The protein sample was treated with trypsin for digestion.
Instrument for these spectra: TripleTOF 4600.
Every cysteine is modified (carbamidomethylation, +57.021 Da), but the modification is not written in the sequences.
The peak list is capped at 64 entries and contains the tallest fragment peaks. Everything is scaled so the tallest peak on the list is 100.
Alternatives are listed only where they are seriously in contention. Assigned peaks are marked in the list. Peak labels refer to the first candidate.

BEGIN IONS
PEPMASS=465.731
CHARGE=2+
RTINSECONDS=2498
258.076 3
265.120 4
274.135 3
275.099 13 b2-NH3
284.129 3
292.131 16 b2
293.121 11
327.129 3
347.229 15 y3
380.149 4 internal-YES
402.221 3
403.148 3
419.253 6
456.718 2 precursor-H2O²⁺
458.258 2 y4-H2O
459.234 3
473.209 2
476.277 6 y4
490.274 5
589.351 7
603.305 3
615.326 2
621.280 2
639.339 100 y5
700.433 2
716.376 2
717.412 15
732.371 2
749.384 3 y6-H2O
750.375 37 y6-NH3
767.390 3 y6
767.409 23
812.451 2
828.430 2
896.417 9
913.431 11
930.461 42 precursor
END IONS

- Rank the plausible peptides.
  1. YQYESLK (prob. 95%)

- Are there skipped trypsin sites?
  No site was missed.

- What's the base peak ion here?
  For m/z 639.339, the assignment is y5: the last 5 residues (YESLK), charge 1+.

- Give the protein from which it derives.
  Delta(3,5)-Delta(2,4)-dienoyl-CoA isomerase, mitochondrial (ech1.L, A0A1L8F918), residues 33 to 39 (other genes whose proteins hold it: 1).

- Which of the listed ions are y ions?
  y3, y4, y5 and y6.